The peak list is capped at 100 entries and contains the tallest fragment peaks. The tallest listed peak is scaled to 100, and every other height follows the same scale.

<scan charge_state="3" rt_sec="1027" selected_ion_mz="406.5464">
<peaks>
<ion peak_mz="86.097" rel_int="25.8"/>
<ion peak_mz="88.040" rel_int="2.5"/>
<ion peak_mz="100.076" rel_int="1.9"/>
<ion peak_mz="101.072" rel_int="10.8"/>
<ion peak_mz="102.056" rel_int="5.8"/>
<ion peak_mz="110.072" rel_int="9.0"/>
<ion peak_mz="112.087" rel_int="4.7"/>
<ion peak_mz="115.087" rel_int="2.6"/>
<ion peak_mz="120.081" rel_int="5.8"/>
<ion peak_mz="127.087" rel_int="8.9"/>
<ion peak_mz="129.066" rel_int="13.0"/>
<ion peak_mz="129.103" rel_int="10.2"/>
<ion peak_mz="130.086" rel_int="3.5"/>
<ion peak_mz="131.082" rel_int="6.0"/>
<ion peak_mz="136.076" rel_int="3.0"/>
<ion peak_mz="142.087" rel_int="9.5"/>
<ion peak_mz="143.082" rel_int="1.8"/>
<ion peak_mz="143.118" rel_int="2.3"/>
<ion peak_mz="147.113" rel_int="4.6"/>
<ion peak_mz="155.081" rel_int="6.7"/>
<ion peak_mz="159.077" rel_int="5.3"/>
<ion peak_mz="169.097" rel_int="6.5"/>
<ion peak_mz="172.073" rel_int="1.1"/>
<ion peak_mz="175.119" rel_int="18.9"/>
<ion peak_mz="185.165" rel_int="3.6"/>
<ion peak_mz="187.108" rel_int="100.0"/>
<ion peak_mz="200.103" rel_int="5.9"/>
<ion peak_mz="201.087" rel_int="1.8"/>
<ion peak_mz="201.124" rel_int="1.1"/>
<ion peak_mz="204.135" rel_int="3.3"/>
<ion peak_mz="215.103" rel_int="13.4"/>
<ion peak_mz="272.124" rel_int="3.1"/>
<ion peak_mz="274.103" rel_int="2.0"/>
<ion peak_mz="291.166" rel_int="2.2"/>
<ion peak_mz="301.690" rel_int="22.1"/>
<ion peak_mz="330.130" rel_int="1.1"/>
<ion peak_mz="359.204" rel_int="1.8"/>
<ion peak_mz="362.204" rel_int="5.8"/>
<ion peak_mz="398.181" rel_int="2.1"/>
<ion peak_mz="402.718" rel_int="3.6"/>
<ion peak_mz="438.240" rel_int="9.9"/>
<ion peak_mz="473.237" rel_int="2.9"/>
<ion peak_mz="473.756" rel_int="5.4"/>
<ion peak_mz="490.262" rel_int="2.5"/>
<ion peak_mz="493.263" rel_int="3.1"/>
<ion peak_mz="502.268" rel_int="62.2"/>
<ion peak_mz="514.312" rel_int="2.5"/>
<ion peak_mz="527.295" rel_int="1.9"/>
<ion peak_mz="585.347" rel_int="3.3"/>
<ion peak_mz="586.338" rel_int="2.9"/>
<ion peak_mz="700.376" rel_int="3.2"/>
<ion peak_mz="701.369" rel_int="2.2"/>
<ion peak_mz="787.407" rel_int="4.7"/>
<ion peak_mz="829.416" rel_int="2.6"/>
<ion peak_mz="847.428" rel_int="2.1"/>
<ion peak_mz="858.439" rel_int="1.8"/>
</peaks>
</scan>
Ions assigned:
y1	175.119
y5(2+)	301.690
y6(2+)	359.204
y7(2+)	402.718
y8(2+)	438.240
y9(2+)	473.756
y10(2+)	502.268
b2	215.103
b3	272.124
y4-NH3	514.312
y5-NH3	585.347
y6-NH3	700.376
y7-NH3	787.407
y8-NH3	858.439
y10-H2O(2+)	493.263
a1	88.040
a2	187.108
internal GA-CO	101.072
internal AA-CO	115.087
internal GA	129.066
internal AS-CO	131.082
internal AA	143.082
internal AS	159.077
internal GAA	200.103
internal SL	201.124
internal ASD	274.103
L/I immonium	86.097
R-NH3 immonium	112.087
Suggested sequence: DVGAASDASLRR [99%]
Modified residues: none | Formula: C48H84N18O19 | Theoretical neutral mass: 1216.6160 Da | Precursor error: +1.1 ppm | Explained intensity: 75% | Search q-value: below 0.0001 | Protein: Cell division ATP-binding protein FtsE (Pden_4306, A1BA26) | Species: Paracoccus denitrificans | Order not shown by the fragments: D1-V2, A8-R11

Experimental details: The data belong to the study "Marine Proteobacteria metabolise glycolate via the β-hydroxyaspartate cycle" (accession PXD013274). The sample material stems from Paracoccus denitrificans PD1222. Conditions of this sample: strain: PD1222; material: cells; time: mid-exponential phase; extract: SDS lysate, tryptic peptides (SP3). Digest: trypsin. MS/MS acquired on Q Exactive.